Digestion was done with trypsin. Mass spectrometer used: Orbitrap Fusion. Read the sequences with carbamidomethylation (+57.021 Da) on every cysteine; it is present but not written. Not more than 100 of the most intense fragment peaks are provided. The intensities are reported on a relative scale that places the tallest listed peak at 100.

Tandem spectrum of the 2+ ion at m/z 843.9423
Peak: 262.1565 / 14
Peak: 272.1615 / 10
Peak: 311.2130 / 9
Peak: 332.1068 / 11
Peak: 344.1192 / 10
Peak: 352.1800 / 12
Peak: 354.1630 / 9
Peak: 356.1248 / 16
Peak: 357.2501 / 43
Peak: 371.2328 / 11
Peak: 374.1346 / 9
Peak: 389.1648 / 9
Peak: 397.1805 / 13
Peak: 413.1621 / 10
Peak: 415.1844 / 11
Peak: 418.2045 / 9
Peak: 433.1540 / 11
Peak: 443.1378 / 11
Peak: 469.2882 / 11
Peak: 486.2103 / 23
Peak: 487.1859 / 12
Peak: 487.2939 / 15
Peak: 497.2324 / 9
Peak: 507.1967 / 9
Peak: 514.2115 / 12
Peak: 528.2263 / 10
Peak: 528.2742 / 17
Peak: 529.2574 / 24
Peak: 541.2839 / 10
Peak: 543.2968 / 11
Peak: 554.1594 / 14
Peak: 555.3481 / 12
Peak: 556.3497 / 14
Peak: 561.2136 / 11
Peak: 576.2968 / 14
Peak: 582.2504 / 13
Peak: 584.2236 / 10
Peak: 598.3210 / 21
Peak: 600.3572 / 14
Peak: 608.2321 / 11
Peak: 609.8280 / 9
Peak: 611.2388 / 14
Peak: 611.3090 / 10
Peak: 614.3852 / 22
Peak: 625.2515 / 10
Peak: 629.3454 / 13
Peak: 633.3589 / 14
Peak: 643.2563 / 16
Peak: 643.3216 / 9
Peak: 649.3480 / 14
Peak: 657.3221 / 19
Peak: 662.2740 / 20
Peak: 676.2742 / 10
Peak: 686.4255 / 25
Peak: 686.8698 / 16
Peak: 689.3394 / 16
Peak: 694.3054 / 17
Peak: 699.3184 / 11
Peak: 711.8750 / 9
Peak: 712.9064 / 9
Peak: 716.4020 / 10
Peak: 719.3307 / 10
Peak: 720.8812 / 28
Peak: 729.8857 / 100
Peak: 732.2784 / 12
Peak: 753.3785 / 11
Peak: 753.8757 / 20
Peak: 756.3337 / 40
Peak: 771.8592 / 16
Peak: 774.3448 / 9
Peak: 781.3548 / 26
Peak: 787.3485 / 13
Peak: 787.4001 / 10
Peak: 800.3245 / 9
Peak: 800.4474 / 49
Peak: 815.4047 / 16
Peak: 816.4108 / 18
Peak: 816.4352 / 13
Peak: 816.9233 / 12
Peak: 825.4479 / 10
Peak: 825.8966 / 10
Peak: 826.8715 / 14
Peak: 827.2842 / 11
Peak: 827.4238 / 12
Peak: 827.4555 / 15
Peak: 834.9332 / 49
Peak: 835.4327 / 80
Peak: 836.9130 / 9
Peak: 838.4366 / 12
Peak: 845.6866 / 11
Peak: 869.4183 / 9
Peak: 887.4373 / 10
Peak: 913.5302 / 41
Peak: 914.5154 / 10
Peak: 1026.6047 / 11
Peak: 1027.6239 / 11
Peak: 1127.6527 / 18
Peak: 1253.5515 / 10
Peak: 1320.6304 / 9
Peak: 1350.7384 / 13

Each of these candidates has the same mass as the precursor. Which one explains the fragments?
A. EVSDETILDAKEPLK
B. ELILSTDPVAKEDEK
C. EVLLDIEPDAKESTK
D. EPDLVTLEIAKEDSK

Candidate A. Matched b and y ions by option: 9 for A, 0 for B, 1 for C and 0 for D.

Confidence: 99%
Matched peaks: y3 357.2501, y5 614.3852, y7 800.4474, y8 913.5302, y9 1026.6047, y10 1127.6527, y13²⁺ 729.8857, b7 774.3448, b8 887.4373, y13-H2O²⁺ 720.8812, b4-H2O 413.1621, b6-H2O 643.2563, b7-H2O 756.3337, b8-H2O 869.4183, b12-NH3²⁺ 657.3221, precursor-H2O²⁺ 834.9332, precursor-NH3²⁺ 835.4327, int. SDE 332.1068, int. SDET 433.1540